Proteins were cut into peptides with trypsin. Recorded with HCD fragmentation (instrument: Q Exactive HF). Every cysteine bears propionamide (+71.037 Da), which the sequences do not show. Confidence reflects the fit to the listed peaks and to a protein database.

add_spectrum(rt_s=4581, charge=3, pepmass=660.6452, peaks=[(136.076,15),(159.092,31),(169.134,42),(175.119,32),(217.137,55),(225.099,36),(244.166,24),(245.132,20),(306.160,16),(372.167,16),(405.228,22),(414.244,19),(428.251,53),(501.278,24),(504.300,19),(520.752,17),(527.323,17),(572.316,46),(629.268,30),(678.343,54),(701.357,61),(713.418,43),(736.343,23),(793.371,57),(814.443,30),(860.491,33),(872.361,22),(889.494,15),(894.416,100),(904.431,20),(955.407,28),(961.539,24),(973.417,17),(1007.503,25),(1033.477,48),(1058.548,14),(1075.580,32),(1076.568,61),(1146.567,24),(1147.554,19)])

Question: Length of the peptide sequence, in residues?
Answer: 16 residues.

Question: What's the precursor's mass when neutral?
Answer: 1978.914 Da. Working: subtract the proton mass 1.00728 from the m/z, then multiply by 3.

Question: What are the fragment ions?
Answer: 175.119 = y1, 306.160 = y2, 405.228 = y3, 504.300 = y4, 678.343 = y5, 793.371 = y6, 894.416 = y7, 1007.503 = y8, 225.099 = b2, 372.167 = b3, 629.268 = b5, 973.417 = b8, 1147.554 = y10-18, 955.407 = b8-18, 159.092 = immonium W

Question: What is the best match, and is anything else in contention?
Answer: SHFEQWGTLTDCVVMR [almost certain, 99%]